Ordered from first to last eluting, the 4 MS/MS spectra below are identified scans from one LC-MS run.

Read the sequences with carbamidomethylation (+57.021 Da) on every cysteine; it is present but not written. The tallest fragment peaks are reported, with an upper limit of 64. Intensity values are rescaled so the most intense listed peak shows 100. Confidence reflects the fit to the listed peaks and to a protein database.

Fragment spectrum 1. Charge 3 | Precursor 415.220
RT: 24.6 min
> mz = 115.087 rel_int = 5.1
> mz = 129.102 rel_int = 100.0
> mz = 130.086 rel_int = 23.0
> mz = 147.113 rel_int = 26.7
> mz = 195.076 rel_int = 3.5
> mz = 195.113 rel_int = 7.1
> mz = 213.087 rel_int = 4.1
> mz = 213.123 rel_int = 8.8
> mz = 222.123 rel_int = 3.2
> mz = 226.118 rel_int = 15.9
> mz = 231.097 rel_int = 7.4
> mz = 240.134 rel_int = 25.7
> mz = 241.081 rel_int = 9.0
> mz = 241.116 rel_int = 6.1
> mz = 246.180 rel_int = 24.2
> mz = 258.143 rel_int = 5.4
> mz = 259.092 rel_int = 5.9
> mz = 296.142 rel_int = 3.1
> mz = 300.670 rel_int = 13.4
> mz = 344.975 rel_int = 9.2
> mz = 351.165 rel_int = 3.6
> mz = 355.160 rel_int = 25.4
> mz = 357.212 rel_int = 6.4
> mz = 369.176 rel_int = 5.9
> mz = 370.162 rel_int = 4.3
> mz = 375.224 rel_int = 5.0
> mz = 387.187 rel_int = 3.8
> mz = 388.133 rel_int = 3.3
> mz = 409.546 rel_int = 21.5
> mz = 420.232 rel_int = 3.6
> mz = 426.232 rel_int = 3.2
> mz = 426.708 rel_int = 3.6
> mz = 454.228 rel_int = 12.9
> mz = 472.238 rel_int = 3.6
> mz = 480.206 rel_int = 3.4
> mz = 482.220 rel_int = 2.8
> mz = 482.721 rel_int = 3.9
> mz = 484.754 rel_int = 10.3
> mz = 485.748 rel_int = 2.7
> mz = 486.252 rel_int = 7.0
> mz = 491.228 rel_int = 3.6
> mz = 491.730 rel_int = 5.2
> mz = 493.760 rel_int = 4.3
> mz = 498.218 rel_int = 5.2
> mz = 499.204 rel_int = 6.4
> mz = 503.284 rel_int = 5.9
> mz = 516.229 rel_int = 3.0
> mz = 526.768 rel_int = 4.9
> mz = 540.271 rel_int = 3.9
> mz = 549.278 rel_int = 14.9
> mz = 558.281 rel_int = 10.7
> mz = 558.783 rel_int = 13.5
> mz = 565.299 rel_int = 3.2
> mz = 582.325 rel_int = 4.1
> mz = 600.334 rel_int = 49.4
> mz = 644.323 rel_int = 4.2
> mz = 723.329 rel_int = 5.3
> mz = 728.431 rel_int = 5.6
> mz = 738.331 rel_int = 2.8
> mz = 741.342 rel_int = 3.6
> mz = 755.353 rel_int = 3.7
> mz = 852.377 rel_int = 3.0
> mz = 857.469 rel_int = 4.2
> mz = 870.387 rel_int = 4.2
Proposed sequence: KEEEKPQEVK
P(correct): 0.90
PTMs: none
Assignments:
> mz = 115.087 rel_int = 5.1 id = ?
> mz = 129.102 rel_int = 100.0 id = y1-H2O
> mz = 130.086 rel_int = 23.0 id = y1-NH3
> mz = 147.113 rel_int = 26.7 id = y1
> mz = 195.076 rel_int = 3.5 id = ?
> mz = 195.113 rel_int = 7.1 id = ?
> mz = 213.087 rel_int = 4.1 id = ?
> mz = 213.123 rel_int = 8.8 id = ?
> mz = 222.123 rel_int = 3.2 id = ?
> mz = 226.118 rel_int = 15.9 id = internal PQ
> mz = 231.097 rel_int = 7.4 id = internal EE-CO
> mz = 240.134 rel_int = 25.7 id = b2-H2O
> mz = 241.081 rel_int = 9.0 id = internal EE-H2O
> mz = 241.116 rel_int = 6.1 id = b2-NH3
> mz = 246.180 rel_int = 24.2 id = y2
> mz = 258.143 rel_int = 5.4 id = b2
> mz = 259.092 rel_int = 5.9 id = internal EE
> mz = 296.142 rel_int = 3.1 id = ?
> mz = 300.670 rel_int = 13.4 id = y5++
> mz = 344.975 rel_int = 9.2 id = ?
> mz = 351.165 rel_int = 3.6 id = ?
> mz = 355.160 rel_int = 25.4 id = internal PQE
> mz = 357.212 rel_int = 6.4 id = y3-H2O
> mz = 369.176 rel_int = 5.9 id = b3-H2O
> mz = 370.162 rel_int = 4.3 id = b3-NH3
> mz = 375.224 rel_int = 5.0 id = y3
> mz = 387.187 rel_int = 3.8 id = b3
> mz = 388.133 rel_int = 3.3 id = internal EEE
> mz = 409.546 rel_int = 21.5 id = p-NH3+++
> mz = 420.232 rel_int = 3.6 id = y7-H2O++
> mz = 426.232 rel_int = 3.2 id = ?
> mz = 426.708 rel_int = 3.6 id = b7-NH3++
> mz = 454.228 rel_int = 12.9 id = internal PQEV
> mz = 472.238 rel_int = 3.6 id = ?
> mz = 480.206 rel_int = 3.4 id = ?
> mz = 482.220 rel_int = 2.8 id = ?
> mz = 482.721 rel_int = 3.9 id = ?
> mz = 484.754 rel_int = 10.3 id = y8-H2O++
> mz = 485.748 rel_int = 2.7 id = ?
> mz = 486.252 rel_int = 7.0 id = y4-NH3
> mz = 491.228 rel_int = 3.6 id = b8-NH3++
> mz = 491.730 rel_int = 5.2 id = ?
> mz = 493.760 rel_int = 4.3 id = y8++
> mz = 498.218 rel_int = 5.2 id = b4-H2O
> mz = 499.204 rel_int = 6.4 id = b4-NH3
> mz = 503.284 rel_int = 5.9 id = y4
> mz = 516.229 rel_int = 3.0 id = b4
> mz = 526.768 rel_int = 4.9 id = ?
> mz = 540.271 rel_int = 3.9 id = b9-H2O++
> mz = 549.278 rel_int = 14.9 id = b9++
> mz = 558.281 rel_int = 10.7 id = y9++
> mz = 558.783 rel_int = 13.5 id = y9++ iso1
> mz = 565.299 rel_int = 3.2 id = ?
> mz = 582.325 rel_int = 4.1 id = y5-H2O
> mz = 600.334 rel_int = 49.4 id = y5
> mz = 644.323 rel_int = 4.2 id = b5
> mz = 723.329 rel_int = 5.3 id = ?
> mz = 728.431 rel_int = 5.6 id = y6
> mz = 738.331 rel_int = 2.8 id = ?
> mz = 741.342 rel_int = 3.6 id = ?
> mz = 755.353 rel_int = 3.7 id = ?
> mz = 852.377 rel_int = 3.0 id = ?
> mz = 857.469 rel_int = 4.2 id = y7
> mz = 870.387 rel_int = 4.2 id = ?

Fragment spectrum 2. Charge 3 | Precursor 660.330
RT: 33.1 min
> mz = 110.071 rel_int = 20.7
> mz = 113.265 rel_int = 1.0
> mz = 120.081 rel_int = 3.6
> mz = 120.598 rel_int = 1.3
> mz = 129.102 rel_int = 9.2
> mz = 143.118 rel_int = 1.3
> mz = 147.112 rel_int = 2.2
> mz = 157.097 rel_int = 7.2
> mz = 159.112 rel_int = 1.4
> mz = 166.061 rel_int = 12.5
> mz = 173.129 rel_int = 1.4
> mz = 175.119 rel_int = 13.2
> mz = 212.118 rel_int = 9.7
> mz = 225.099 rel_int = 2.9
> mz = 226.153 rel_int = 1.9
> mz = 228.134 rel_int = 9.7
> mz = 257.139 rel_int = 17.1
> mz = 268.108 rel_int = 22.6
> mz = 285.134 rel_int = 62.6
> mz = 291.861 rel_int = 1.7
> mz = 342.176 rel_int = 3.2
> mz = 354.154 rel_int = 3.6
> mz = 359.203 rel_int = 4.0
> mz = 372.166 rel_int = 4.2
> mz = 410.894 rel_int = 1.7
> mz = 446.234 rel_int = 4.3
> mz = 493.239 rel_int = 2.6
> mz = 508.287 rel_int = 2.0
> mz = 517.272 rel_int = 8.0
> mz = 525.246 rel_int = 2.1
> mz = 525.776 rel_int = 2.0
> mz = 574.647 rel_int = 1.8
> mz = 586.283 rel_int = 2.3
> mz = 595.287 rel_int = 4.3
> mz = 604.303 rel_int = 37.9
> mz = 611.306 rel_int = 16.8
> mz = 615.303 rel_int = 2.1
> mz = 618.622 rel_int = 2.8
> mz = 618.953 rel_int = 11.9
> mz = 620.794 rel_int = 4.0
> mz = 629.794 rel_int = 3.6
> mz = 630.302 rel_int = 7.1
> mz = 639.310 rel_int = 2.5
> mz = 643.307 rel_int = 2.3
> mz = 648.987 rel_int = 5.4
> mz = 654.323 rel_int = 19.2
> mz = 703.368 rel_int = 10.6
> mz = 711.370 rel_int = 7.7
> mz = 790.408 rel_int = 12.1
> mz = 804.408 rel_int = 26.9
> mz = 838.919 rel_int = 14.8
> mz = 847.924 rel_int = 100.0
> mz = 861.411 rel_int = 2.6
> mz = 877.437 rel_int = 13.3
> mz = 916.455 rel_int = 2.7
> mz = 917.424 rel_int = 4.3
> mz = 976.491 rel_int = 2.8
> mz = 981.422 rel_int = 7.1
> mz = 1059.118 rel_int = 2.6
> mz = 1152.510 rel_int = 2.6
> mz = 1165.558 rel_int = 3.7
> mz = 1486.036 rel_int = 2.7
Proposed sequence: FHSWTRTSVSSVSASPSR
P(correct): 0.99
PTMs: none
Assignments:
> mz = 110.071 rel_int = 20.7 id = imm(H)
> mz = 113.265 rel_int = 1.0 id = ?
> mz = 120.081 rel_int = 3.6 id = imm(F)
> mz = 120.598 rel_int = 1.3 id = ?
> mz = 129.102 rel_int = 9.2 id = ?
> mz = 143.118 rel_int = 1.3 id = ?
> mz = 147.112 rel_int = 2.2 id = ?
> mz = 157.097 rel_int = 7.2 id = ?
> mz = 159.112 rel_int = 1.4 id = ?
> mz = 166.061 rel_int = 12.5 id = ?
> mz = 173.129 rel_int = 1.4 id = ?
> mz = 175.119 rel_int = 13.2 id = y1
> mz = 212.118 rel_int = 9.7 id = ?
> mz = 225.099 rel_int = 2.9 id = internal HS
> mz = 226.153 rel_int = 1.9 id = ?
> mz = 228.134 rel_int = 9.7 id = ?
> mz = 257.139 rel_int = 17.1 id = a2
> mz = 268.108 rel_int = 22.6 id = ?
> mz = 285.134 rel_int = 62.6 id = b2
> mz = 291.861 rel_int = 1.7 id = ?
> mz = 342.176 rel_int = 3.2 id = y3-NH3
> mz = 354.154 rel_int = 3.6 id = b3-H2O
> mz = 359.203 rel_int = 4.0 id = y3
> mz = 372.166 rel_int = 4.2 id = b3
> mz = 410.894 rel_int = 1.7 id = ?
> mz = 446.234 rel_int = 4.3 id = y4
> mz = 493.239 rel_int = 2.6 id = b8-H2O++
> mz = 508.287 rel_int = 2.0 id = ?
> mz = 517.272 rel_int = 8.0 id = y5
> mz = 525.246 rel_int = 2.1 id = ?
> mz = 525.776 rel_int = 2.0 id = ?
> mz = 574.647 rel_int = 1.8 id = ?
> mz = 586.283 rel_int = 2.3 id = ?
> mz = 595.287 rel_int = 4.3 id = b10++
> mz = 604.303 rel_int = 37.9 id = y6
> mz = 611.306 rel_int = 16.8 id = y17+++
> mz = 615.303 rel_int = 2.1 id = ?
> mz = 618.622 rel_int = 2.8 id = ?
> mz = 618.953 rel_int = 11.9 id = ?
> mz = 620.794 rel_int = 4.0 id = ?
> mz = 629.794 rel_int = 3.6 id = b11-H2O++
> mz = 630.302 rel_int = 7.1 id = ?
> mz = 639.310 rel_int = 2.5 id = ?
> mz = 643.307 rel_int = 2.3 id = ?
> mz = 648.987 rel_int = 5.4 id = ?
> mz = 654.323 rel_int = 19.2 id = p-H2O+++
> mz = 703.368 rel_int = 10.6 id = y7
> mz = 711.370 rel_int = 7.7 id = y14++
> mz = 790.408 rel_int = 12.1 id = y8
> mz = 804.408 rel_int = 26.9 id = y15++
> mz = 838.919 rel_int = 14.8 id = y16-H2O++
> mz = 847.924 rel_int = 100.0 id = y16++
> mz = 861.411 rel_int = 2.6 id = ?
> mz = 877.437 rel_int = 13.3 id = y9
> mz = 916.455 rel_int = 2.7 id = ?
> mz = 917.424 rel_int = 4.3 id = ?
> mz = 976.491 rel_int = 2.8 id = ?
> mz = 981.422 rel_int = 7.1 id = ?
> mz = 1059.118 rel_int = 2.6 id = ?
> mz = 1152.510 rel_int = 2.6 id = ?
> mz = 1165.558 rel_int = 3.7 id = ?
> mz = 1486.036 rel_int = 2.7 id = ?

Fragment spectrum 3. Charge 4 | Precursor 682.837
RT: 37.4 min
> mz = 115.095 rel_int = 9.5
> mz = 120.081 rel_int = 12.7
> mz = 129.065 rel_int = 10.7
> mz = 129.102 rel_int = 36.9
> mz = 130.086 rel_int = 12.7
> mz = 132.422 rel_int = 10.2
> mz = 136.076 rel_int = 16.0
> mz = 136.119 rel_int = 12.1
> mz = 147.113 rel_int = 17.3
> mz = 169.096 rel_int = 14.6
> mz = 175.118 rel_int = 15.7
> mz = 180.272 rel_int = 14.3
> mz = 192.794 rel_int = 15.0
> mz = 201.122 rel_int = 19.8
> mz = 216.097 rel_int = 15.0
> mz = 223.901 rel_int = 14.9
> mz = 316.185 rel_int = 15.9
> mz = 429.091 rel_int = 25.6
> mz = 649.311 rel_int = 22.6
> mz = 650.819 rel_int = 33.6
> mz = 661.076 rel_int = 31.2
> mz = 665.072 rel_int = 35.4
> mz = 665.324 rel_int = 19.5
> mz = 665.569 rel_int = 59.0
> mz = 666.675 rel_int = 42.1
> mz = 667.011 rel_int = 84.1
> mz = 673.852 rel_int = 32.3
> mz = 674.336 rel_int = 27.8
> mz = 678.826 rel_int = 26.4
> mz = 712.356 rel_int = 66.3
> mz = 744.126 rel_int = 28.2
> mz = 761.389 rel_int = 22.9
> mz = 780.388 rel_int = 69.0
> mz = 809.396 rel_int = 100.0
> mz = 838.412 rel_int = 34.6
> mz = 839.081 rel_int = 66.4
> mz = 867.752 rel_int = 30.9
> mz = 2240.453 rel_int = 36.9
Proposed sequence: AGSSSGFHSWTRTSVSSVSASPSRFR
P(correct): 0.90
PTMs: none
Assignments:
> mz = 115.095 rel_int = 9.5 id = ?
> mz = 120.081 rel_int = 12.7 id = imm(F)
> mz = 129.065 rel_int = 10.7 id = b2
> mz = 129.102 rel_int = 36.9 id = ?
> mz = 130.086 rel_int = 12.7 id = ?
> mz = 132.422 rel_int = 10.2 id = ?
> mz = 136.076 rel_int = 16.0 id = ?
> mz = 136.119 rel_int = 12.1 id = ?
> mz = 147.113 rel_int = 17.3 id = ?
> mz = 169.096 rel_int = 14.6 id = ?
> mz = 175.118 rel_int = 15.7 id = y1
> mz = 180.272 rel_int = 14.3 id = ?
> mz = 192.794 rel_int = 15.0 id = ?
> mz = 201.122 rel_int = 19.8 id = ?
> mz = 216.097 rel_int = 15.0 id = b3
> mz = 223.901 rel_int = 14.9 id = ?
> mz = 316.185 rel_int = 15.9 id = ?
> mz = 429.091 rel_int = 25.6 id = ?
> mz = 649.311 rel_int = 22.6 id = ?
> mz = 650.819 rel_int = 33.6 id = y24++++
> mz = 661.076 rel_int = 31.2 id = ?
> mz = 665.072 rel_int = 35.4 id = y25++++
> mz = 665.324 rel_int = 19.5 id = y25++++ iso1
> mz = 665.569 rel_int = 59.0 id = y25++++ iso2
> mz = 666.675 rel_int = 42.1 id = y18+++
> mz = 667.011 rel_int = 84.1 id = y18+++ iso1
> mz = 673.852 rel_int = 32.3 id = ?
> mz = 674.336 rel_int = 27.8 id = ?
> mz = 678.826 rel_int = 26.4 id = ?
> mz = 712.356 rel_int = 66.3 id = y19+++
> mz = 744.126 rel_int = 28.2 id = ?
> mz = 761.389 rel_int = 22.9 id = y20+++
> mz = 780.388 rel_int = 69.0 id = y21+++
> mz = 809.396 rel_int = 100.0 id = y22+++
> mz = 838.412 rel_int = 34.6 id = y23+++
> mz = 839.081 rel_int = 66.4 id = ?
> mz = 867.752 rel_int = 30.9 id = ?
> mz = 2240.453 rel_int = 36.9 id = ?

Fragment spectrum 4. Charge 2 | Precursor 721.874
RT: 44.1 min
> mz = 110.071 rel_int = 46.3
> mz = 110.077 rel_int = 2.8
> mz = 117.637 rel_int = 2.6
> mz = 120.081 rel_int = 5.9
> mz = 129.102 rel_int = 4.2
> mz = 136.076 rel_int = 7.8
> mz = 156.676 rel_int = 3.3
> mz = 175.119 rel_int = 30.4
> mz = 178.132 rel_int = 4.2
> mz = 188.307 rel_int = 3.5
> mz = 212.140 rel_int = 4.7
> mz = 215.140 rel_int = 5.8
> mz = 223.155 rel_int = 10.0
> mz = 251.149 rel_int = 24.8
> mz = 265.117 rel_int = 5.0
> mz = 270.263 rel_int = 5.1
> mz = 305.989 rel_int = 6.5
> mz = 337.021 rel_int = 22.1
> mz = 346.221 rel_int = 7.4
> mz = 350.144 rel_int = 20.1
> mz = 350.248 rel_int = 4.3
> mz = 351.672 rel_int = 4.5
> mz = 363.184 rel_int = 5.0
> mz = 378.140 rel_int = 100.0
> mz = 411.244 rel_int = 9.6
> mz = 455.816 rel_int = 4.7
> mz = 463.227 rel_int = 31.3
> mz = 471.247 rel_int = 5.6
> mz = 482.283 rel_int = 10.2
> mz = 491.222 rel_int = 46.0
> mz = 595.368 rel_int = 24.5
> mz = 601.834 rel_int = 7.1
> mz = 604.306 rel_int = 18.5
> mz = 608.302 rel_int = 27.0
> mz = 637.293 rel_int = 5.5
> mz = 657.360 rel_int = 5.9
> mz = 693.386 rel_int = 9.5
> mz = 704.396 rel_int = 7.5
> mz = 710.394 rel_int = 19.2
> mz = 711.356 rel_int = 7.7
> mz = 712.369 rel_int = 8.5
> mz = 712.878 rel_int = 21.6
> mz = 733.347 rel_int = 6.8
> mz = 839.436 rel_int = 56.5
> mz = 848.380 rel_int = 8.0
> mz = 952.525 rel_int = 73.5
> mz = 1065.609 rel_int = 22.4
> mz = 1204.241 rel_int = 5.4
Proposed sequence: (pyro)-QEHLLEDIAHVR
P(correct): 0.99
PTMs: cyclisation to pyroglutamate on the N-terminus
Assignments:
> mz = 110.071 rel_int = 46.3 id = imm(H)
> mz = 110.077 rel_int = 2.8 id = ?
> mz = 117.637 rel_int = 2.6 id = ?
> mz = 120.081 rel_int = 5.9 id = ?
> mz = 129.102 rel_int = 4.2 id = ?
> mz = 136.076 rel_int = 7.8 id = ?
> mz = 156.676 rel_int = 3.3 id = ?
> mz = 175.119 rel_int = 30.4 id = y1
> mz = 178.132 rel_int = 4.2 id = ?
> mz = 188.307 rel_int = 3.5 id = ?
> mz = 212.140 rel_int = 4.7 id = ?
> mz = 215.140 rel_int = 5.8 id = ?
> mz = 223.155 rel_int = 10.0 id = internal HL-CO
> mz = 251.149 rel_int = 24.8 id = internal HL
> mz = 265.117 rel_int = 5.0 id = ?
> mz = 270.263 rel_int = 5.1 id = ?
> mz = 305.989 rel_int = 6.5 id = ?
> mz = 337.021 rel_int = 22.1 id = ?
> mz = 346.221 rel_int = 7.4 id = ?
> mz = 350.144 rel_int = 20.1 id = a3
> mz = 350.248 rel_int = 4.3 id = ?
> mz = 351.672 rel_int = 4.5 id = ?
> mz = 363.184 rel_int = 5.0 id = ?
> mz = 378.140 rel_int = 100.0 id = b3
> mz = 411.244 rel_int = 9.6 id = y3
> mz = 455.816 rel_int = 4.7 id = ?
> mz = 463.227 rel_int = 31.3 id = a4
> mz = 471.247 rel_int = 5.6 id = internal LLED
> mz = 482.283 rel_int = 10.2 id = y4
> mz = 491.222 rel_int = 46.0 id = b4
> mz = 595.368 rel_int = 24.5 id = y5
> mz = 601.834 rel_int = 7.1 id = y10++
> mz = 604.306 rel_int = 18.5 id = b5
> mz = 608.302 rel_int = 27.0 id = ?
> mz = 637.293 rel_int = 5.5 id = ?
> mz = 657.360 rel_int = 5.9 id = y11-H2O++
> mz = 693.386 rel_int = 9.5 id = ?
> mz = 704.396 rel_int = 7.5 id = ?
> mz = 710.394 rel_int = 19.2 id = y6
> mz = 711.356 rel_int = 7.7 id = ?
> mz = 712.369 rel_int = 8.5 id = ?
> mz = 712.878 rel_int = 21.6 id = ?
> mz = 733.347 rel_int = 6.8 id = b6
> mz = 839.436 rel_int = 56.5 id = y7
> mz = 848.380 rel_int = 8.0 id = b7
> mz = 952.525 rel_int = 73.5 id = y8
> mz = 1065.609 rel_int = 22.4 id = y9
> mz = 1204.241 rel_int = 5.4 id = ?

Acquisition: The sample is from Homo sapiens. Fragmentation = HCD.